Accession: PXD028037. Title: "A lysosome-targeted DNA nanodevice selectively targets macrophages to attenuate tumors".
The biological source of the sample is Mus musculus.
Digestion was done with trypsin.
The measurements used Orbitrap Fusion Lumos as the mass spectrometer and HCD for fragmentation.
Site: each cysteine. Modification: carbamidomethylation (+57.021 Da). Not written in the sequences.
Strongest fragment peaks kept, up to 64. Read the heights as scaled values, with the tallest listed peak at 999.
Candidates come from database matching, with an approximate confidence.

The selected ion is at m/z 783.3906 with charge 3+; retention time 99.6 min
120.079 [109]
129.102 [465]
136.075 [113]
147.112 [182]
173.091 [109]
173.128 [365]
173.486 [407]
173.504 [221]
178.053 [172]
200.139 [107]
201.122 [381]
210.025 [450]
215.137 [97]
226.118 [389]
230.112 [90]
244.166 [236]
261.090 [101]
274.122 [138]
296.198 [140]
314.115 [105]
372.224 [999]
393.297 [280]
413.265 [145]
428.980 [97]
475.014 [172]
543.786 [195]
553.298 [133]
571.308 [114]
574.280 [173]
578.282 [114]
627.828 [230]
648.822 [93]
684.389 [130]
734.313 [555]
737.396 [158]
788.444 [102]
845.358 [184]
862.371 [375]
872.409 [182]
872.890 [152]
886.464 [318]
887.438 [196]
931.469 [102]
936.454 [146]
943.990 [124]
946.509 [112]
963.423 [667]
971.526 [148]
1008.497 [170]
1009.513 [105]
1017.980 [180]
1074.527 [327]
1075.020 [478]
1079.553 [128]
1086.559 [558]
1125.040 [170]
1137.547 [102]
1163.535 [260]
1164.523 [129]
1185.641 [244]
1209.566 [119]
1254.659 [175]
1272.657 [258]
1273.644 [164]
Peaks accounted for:
147.112,y1 +K
372.224,y3 +PQ
574.280,y5 +SD
734.313,y6 +C
862.371,y7 +Q
963.423,y8 +T
1163.535,y10 +SL
1017.980,y17++
1074.527,y18++ +L
1125.040,y19++ +T
201.122,b2 +VT
971.526,b8
1086.559,b9 +D
543.786,b9++
1185.641,b10 +V
1272.657,b11 +S
931.469,b16++
129.102,y1-H2O
845.358,y7-NH3
296.198,b3-H2O
1254.659,b11-H2O
627.828,b11-H2O++
173.128,a2
215.137,int. TL
226.118,int. PQ
230.112,int. TQ
120.079,F immonium
1075.020,y18++ iso1
Best candidate: VTLFRPQEDVSLTQCSDPQK, 0.99
Modifications: only the fixed ones; Molecular formula: C100H162N28O35S; Precursor mass error: +0.9 ppm; Explained intensity: 59%; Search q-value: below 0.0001; Organism: Mus musculus; Residues whose order the peaks leave open: F4-E8, P18-Q19